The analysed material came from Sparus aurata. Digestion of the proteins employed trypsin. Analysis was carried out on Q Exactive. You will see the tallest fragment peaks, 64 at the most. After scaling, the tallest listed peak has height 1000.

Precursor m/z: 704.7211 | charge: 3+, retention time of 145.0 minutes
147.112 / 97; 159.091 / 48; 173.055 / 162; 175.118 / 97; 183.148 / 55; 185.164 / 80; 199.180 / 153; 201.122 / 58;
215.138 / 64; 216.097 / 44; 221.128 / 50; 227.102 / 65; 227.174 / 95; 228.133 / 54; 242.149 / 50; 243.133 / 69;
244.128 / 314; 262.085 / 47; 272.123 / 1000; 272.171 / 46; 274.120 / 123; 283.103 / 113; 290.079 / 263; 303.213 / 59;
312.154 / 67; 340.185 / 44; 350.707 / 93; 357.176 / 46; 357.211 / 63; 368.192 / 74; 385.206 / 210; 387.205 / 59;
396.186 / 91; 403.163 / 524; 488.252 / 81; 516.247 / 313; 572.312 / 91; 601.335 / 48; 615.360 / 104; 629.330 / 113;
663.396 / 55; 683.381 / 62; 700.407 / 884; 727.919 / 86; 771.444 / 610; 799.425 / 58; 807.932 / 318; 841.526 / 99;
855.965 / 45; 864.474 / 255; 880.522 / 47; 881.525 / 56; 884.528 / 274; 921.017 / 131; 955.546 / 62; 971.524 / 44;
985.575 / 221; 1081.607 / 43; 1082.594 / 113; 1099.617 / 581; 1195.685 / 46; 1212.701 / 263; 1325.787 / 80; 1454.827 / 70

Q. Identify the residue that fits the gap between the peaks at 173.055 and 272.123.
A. Gap: 99.068 | Match: valine (V) | Residue mass: 99.068

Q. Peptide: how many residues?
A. Residues: 19.

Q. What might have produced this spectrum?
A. DGVILC[Carbamidomethyl]ELINTLAPNSVRK (0.99)

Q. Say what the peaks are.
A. 147.11 = y1 | 173.06 = b2 | 199.18 = int. IL-28 | 215.14 = int. TL | 216.10 = int. NT | 227.17 = int. IL | 228.13 = int. IN | 243.13 = int. EL | 244.13 = a3 | 262.09 = int. C[Carbamidomethyl]E-28 | 272.12 = b3 | 274.12 = int. LC[Carbamidomethyl] | 290.08 = int. C[Carbamidomethyl]E | 303.21 = y2 | 350.71 = y6^2 | 357.21 = a4 | 385.21 = b4 | 387.21 = int. ILC[Carbamidomethyl] | 403.16 = int. LC[Carbamidomethyl]E | 516.25 = int. ILC[Carbamidomethyl]E | 663.40 = y12^2 | 683.38 = y6-17 | 700.41 = y6 | 727.92 = y13^2 | 771.44 = y7 | 799.43 = y14-17^2 | 807.93 = y14^2 | 855.97 = y15-17^2 | 864.47 = y15^2 | 884.53 = y8 | 921.02 = y16^2 | 985.58 = y9 | 1081.61 = y10-18 | 1082.59 = y10-17 | 1099.62 = y10 | 1195.69 = y11-17 | 1212.70 = y11 | 1325.79 = y12 | 1454.83 = y13

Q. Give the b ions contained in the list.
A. b2, b3 and b4.

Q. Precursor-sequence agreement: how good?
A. That is an error of +0.3 ppm, since the calculated m/z is 704.7209.

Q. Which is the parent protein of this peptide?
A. Calponin (cnn2, A0A671UK19), residues 53 to 71.

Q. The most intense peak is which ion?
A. For m/z 272.123, the assignment is b3: the first 3 residues (DGV), charge 1+.